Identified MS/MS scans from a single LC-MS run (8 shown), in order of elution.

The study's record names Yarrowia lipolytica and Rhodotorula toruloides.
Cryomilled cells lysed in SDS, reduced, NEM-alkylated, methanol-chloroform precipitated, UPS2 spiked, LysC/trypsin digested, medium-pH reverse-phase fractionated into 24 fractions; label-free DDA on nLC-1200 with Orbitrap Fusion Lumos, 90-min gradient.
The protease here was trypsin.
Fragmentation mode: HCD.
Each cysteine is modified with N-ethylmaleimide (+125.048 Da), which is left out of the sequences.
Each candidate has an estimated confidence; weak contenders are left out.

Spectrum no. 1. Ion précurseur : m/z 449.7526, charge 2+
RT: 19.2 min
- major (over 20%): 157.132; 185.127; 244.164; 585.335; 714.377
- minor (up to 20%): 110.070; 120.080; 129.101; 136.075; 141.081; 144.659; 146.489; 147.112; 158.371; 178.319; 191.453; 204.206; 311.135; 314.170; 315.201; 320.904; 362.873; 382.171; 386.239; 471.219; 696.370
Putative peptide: AIEAQAAPK (confidence 0.99)
Explained intensity: 79% | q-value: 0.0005
Peak identities: 147.112: y1, 244.164: y2, 315.201: y3, 386.239: y4, 585.335: y6, 714.377: y7, 185.127: b2, 314.170: b3, 129.101: y1-H2O, 696.370: y7-H2O, 157.132: a2

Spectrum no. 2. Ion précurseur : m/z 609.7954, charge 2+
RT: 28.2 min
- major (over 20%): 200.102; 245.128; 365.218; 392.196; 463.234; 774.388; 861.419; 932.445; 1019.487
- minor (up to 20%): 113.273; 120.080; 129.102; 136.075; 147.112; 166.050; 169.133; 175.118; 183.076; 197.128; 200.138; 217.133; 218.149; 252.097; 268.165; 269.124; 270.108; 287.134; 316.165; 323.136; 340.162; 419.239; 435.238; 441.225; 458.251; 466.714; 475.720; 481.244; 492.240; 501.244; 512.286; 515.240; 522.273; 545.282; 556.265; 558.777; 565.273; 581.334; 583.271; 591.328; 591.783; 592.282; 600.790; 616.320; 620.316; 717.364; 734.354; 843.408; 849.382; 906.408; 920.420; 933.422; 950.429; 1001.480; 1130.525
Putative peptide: AQSASGTASPWR (confidence 0.99)
Explained intensity: 41% | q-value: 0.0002 | Source protein: RHTO0S08e07800g1_1 (RHTO0S_08e07800g, A0A061B1V5)
Peak identities: 175.118: y1, 458.251: y3, 545.282: y4, 616.320: y5, 717.364: y6, 774.388: y7, 861.419: y8, 1019.487: y10, 200.102: b2, 287.134: b3, 441.225: y3-NH3, 843.408: y8-H2O, 1001.480: y10-H2O, 501.244: y10-H2O^2+, 1130.525: y11-NH3, 565.273: y11-H2O^2+, 183.076: b2-NH3, 269.124: b3-H2O, 270.108: b3-NH3, 340.162: b4-H2O, 600.790: precursor-H2O^2+

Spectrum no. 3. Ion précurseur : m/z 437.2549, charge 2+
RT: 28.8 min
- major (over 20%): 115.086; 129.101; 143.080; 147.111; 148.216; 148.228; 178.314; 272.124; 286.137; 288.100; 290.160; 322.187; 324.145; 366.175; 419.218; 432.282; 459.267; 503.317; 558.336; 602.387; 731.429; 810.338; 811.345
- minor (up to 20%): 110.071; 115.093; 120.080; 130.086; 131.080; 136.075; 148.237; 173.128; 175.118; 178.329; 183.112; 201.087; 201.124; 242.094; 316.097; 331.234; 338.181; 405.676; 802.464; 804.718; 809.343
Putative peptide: AAEVATLAK (confidence 0.99)
Explained intensity: 38% | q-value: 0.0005
Peak identities: 147.111: y1, 331.234: y3, 432.282: y4, 503.317: y5, 602.387: y6, 731.429: y7, 802.464: y8, 143.080: b2, 272.124: b3, 129.101: y1-H2O, 130.086: y1-NH3, 201.124: y2-NH3, 115.086: a2

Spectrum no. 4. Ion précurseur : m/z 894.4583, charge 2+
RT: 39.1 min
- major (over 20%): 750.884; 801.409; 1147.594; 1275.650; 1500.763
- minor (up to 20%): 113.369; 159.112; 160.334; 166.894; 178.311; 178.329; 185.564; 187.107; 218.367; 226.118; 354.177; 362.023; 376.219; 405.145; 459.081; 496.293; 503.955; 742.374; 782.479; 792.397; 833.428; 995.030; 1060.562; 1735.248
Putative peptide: SVTPQQSQVNLTEASAK (confidence 0.90)
Explained intensity: 73% | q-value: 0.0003
Peak identities: 376.219: y4, 833.428: y8, 1060.562: y10, 1147.594: y11, 1275.650: y12, 1500.763: y14, 750.884: y14^2+, 801.409: y15^2+, 187.107: b2, 742.374: y14-NH3^2+, 792.397: y15-H2O^2+, 159.112: a2, 226.118: internal PQ, 354.177: internal PQQ

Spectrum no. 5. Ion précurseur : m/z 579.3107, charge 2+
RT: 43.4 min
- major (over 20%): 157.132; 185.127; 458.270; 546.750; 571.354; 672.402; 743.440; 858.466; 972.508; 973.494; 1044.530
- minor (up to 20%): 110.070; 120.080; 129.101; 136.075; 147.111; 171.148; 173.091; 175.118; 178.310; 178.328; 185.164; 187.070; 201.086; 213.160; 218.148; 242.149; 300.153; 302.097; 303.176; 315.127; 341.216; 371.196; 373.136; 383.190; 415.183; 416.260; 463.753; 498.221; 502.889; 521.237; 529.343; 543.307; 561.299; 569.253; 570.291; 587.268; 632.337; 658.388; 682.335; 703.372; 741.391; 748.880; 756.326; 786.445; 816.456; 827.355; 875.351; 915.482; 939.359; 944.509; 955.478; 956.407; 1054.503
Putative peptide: LADDATLPVSR (confidence 0.85); alternatively LADDATIPVSR (confidence 0.10)
Explained intensity: 57% | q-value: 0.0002
Peak identities (top candidate): 175.118: y1, 458.270: y4, 571.354: y5, 672.402: y6, 743.440: y7, 858.466: y8, 973.494: y9, 1044.530: y10, 185.127: b2, 300.153: b3, 415.183: b4, 587.268: b6, 955.478: y9-H2O, 569.253: b6-H2O, 682.335: b7-H2O, 157.132: a2, 173.091: internal AT, 187.070: internal AD, 302.097: internal ADD, 373.136: internal ADDA
Likely also present: ALGEQELIQR/2 at m/z 578.82, with 242.149: b3, 303.176: y2, 416.260: y3, 529.343: y4, 658.388: y5, 786.445: y6, 915.482: y7, 972.508: y8

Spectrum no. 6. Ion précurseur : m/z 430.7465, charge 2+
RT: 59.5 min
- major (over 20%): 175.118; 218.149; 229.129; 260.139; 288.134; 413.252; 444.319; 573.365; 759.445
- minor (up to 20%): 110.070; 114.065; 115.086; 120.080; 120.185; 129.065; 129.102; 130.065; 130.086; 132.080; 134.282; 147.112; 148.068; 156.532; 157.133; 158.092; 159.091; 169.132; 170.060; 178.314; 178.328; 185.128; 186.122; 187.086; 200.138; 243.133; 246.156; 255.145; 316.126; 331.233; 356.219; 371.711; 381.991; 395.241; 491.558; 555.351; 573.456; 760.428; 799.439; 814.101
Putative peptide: TWELLAK (confidence 0.99)
Explained intensity: 57% | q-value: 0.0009
Peak identities: 147.112: y1, 218.149: y2, 331.233: y3, 444.319: y4, 573.365: y5, 759.445: y6, 288.134: b2, 129.102: y1-H2O, 130.086: y1-NH3, 200.138: y2-H2O, 555.351: y5-H2O, 371.711: y6-NH3^2+, 260.139: a2, 157.133: internal LA-CO, 185.128: internal LA, 243.133: internal EL, 356.219: internal ELL, 159.091: Imm-W

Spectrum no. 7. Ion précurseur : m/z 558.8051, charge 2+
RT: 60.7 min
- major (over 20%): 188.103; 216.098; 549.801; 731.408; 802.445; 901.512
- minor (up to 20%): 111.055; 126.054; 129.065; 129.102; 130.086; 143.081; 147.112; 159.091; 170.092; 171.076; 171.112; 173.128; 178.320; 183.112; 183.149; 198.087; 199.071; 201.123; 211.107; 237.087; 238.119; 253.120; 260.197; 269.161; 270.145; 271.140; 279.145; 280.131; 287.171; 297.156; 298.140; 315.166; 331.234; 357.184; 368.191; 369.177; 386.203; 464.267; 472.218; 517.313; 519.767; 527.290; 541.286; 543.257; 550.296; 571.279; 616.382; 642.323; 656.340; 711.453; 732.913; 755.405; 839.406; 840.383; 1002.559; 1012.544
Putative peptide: NTVADVWAIK (confidence 0.99)
Explained intensity: 80% | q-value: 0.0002
Peak identities: 147.112: y1, 260.197: y2, 331.234: y3, 517.313: y4, 616.382: y5, 731.408: y6, 802.445: y7, 901.512: y8, 1002.559: y9, 216.098: b2, 315.166: b3, 386.203: b4, 129.102: y1-H2O, 130.086: y1-NH3, 198.087: b2-H2O, 199.071: b2-NH3, 297.156: b3-H2O, 298.140: b3-NH3, 368.191: b4-H2O, 369.177: b4-NH3, 839.406: b8-H2O, 840.383: b8-NH3, 188.103: a2, 287.171: a3, 549.801: precursor-H2O^2+, 550.296: precursor-NH3^2+, 171.112: internal VA, 173.128: internal TV-CO, 183.112: internal TV-H2O, 201.123: internal TV, 472.218: internal ADVW, 159.091: Imm-W

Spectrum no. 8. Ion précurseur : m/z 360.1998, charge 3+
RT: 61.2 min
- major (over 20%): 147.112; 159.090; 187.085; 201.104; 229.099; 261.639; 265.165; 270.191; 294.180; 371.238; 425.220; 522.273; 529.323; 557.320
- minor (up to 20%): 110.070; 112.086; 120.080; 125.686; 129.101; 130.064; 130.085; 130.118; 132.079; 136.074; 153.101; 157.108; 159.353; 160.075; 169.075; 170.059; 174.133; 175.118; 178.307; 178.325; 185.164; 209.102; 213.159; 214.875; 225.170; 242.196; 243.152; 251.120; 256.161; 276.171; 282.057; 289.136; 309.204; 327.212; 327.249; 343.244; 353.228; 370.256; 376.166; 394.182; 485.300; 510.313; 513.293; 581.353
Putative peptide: RITWPMFK (confidence 0.99)
Explained intensity: 69% | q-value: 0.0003 | Source protein: Eukaryotic translation initiation factor 3 subunit B (PRT1, A0A0K3CEB3)
Peak identities: 147.112: y1, 294.180: y2, 425.220: y3, 522.273: y4, 261.639: y4^2+, 270.191: b2, 371.238: b3, 557.320: b4, 129.101: y1-H2O, 130.085: y1-NH3, 276.171: y2-H2O, 353.228: b3-H2O, 242.196: a2, 343.244: a3, 529.323: a4, 201.104: internal PM-CO, 229.099: internal PM, 376.166: internal PMF, 112.086: Imm-R-NH3, 120.080: Imm-F, 159.090: Imm-W